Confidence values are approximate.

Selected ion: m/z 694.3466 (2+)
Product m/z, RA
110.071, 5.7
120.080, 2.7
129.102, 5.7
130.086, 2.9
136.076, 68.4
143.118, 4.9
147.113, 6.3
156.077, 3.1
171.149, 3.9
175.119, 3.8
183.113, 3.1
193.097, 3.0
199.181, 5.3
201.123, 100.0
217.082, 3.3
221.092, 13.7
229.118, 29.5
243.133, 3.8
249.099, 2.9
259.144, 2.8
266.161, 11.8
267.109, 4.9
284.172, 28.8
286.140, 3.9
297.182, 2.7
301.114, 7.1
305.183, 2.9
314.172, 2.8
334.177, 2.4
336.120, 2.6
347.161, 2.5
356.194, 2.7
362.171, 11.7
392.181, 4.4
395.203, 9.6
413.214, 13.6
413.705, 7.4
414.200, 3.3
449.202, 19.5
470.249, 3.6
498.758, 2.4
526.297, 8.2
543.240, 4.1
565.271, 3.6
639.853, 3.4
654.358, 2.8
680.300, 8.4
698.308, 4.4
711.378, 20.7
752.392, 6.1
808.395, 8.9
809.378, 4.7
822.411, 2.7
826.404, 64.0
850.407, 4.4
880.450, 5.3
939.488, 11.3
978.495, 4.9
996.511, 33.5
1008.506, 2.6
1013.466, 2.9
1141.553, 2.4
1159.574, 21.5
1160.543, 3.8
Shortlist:
1. DIYGLN[Deamidated]GQIEHK: 99%
Bond coverage: 10 of 11
Protein's organism: Homo sapiens
Neutral mass: 1386.679 Da
Order not shown by the fragments: D1-I2
Fragment matches: immonium H (110.071) | y1-H2O (129.102) | y1-NH3 (130.086) | immonium Y (136.076) | y1 (147.113) | int. YG-CO (193.097) | a2 (201.123) | int. YG (221.092) | b2 (229.118) | int. IE (243.133) | int. EH-H2O (249.099) | y2-H2O (266.161) | int. EH (267.109) | y2 (284.172) | int. GLN[Deamidated] (286.140) | int. N[Deamidated]GQ (301.114) | int. IYG (334.177) | y6++ (356.194) | b3 (392.181) | y3-H2O (395.203) | y3 (413.214) | y7++ (413.705) | int. LN[Deamidated]GQ (414.200) | b4 (449.202) | y8++ (470.249) | y9++ (498.758) | y4 (526.297) | y5 (654.358) | y6 (711.378) | y7-H2O (808.395) | y7-NH3 (809.378) | y7 (826.404) | y8 (939.488) | y9-H2O (978.495) | y9 (996.511) | y10-H2O (1141.553) | y10 (1159.574)

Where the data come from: Organism: Homo sapiens. Conditions of this sample: clinical group: histologically normal; time: adult; material: retina; extract: basic reversed-phase peptide fractionation; method: basic reversed-phase fractionation, LTQ Orbitrap Elite; fraction: 23. Peptides were produced with trypsin as the protease. Acquired with HCD fragmentation.